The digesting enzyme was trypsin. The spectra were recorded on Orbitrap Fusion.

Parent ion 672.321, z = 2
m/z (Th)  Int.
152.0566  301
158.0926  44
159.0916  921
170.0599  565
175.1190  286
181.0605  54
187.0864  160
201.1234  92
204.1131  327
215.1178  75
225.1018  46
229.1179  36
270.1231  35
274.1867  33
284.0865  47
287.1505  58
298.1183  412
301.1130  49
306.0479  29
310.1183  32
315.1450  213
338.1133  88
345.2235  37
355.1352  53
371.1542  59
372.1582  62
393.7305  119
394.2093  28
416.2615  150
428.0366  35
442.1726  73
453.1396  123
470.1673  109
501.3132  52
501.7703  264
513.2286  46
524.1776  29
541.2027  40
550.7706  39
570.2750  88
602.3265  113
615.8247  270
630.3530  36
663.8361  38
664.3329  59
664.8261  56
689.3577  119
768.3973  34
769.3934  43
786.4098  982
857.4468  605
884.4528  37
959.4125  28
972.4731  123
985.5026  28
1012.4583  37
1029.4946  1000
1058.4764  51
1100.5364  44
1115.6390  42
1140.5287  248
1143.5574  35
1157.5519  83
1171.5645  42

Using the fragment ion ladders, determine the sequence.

Precursor (2+) at m/z 672.321: neutral mass 1342.627 Da.

Here is the y series, read from the C-terminus and starting from water plus a proton (19.018):
y1 175.1190: +156.1012 = R
y2 274.1867: +99.0677 = V
y3 345.2235: +71.0368 = A
y4 416.2615: +71.0380 = A
y? 602.3265: +186.0650 = perhaps W, or A + D, or E + G (order unknown)
y? 689.3577: +87.0312 = S
y? 786.4098: +97.0521 = P
y? 857.4468: +71.0370 = A
y? 972.4731: +115.0263 = D
y? 1029.4946: +57.0215 = G
y? 1157.5519: +128.0573 = Q
Final y -> MH+: 186.08 = W

Partial sequence: WQGDAPS[186.0650]AAVR.

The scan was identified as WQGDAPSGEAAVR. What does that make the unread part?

The gap of 186.0650 is GE, calculated 186.064.
Total: 1342.627 Da calculated, 1342.627 Da from the precursor.

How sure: 99%
Fragment ions:
ion	m/z
y1	175.12
y2	274.19
y3	345.22
y4	416.26
y6	602.33
y7	689.36
y8	786.41
y9	857.45
y10	972.47
y11	1029.49
y12	1157.55
b2	315.15
y1-NH3	158.09
y8-H2O	768.40
y12-NH3	1140.53
y12-H2O^2	570.28
b2-NH3	298.12
b4-NH3	470.17
b5-NH3	541.20
a2	287.15
int QGD	301.11
int DAPS	371.15
int PSGEAA	513.23
immonium W	159.09